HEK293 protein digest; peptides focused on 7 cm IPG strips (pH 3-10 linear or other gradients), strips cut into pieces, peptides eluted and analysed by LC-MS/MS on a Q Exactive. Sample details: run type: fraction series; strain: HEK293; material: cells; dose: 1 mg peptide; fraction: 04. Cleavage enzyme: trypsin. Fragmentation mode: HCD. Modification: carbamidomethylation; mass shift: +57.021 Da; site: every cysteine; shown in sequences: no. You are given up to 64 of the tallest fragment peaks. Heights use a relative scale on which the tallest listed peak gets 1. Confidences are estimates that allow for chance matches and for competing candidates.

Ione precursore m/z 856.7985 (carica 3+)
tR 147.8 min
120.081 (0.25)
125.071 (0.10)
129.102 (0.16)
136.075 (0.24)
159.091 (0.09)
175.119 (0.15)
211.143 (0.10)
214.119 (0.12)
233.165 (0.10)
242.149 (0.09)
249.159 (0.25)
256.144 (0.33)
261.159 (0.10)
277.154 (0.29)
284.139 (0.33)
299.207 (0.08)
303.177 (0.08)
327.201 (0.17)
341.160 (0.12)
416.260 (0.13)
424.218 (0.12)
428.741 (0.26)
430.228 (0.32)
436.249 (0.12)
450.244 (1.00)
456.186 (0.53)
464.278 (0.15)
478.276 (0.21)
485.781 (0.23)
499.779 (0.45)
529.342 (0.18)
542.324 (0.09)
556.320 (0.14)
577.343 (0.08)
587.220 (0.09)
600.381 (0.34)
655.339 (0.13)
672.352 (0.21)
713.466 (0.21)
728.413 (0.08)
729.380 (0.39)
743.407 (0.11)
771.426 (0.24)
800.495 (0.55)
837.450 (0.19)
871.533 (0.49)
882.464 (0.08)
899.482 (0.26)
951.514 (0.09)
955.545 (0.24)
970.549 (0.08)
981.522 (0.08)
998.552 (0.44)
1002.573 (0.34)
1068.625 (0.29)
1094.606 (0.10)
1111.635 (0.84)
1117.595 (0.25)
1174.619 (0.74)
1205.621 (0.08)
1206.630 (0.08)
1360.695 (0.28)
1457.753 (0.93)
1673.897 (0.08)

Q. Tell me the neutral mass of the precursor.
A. (m/z − 1.00728) × 3 = 2567.374 Da.

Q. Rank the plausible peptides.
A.
#1 [Carbamyl]-IGLIHGHQVIPWGDMASLALLQR, 99%

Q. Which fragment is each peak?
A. 129.102 a1, 159.091 W immonium, 175.119 y1, 211.143 internal-IP, 214.119 b2, 242.149 internal-LQ, 256.144 internal-PW-CO, 284.139 internal-PW, 299.207 a3, 303.177 y2, 327.201 b3, 341.160 internal-PWG, 416.260 y3, 450.244 b8²⁺, 456.186 internal-PWGD, 478.276 internal-HQVI, 499.779 b9²⁺, 529.342 y4, 556.320 b10²⁺, 577.343 b5, 600.381 y5, 713.466 y6, 729.380 y13²⁺, 771.426 b7, 800.495 y7, 871.533 y8, 899.482 b8, 970.549 a9, 981.522 b9-NH3, 998.552 b9, 1002.573 y9, 1094.606 b10-NH3, 1111.635 b10, 1117.595 y10, 1174.619 y11, 1360.695 y12, 1457.753 y13
Probable co-eluting peptide: YLFLQNLPSALVSHVLNPQPGEK/3 at m/z 855.46, with 277.154 b2, 430.228 y4, 655.339 y6, 882.464 y8, 1205.621 y11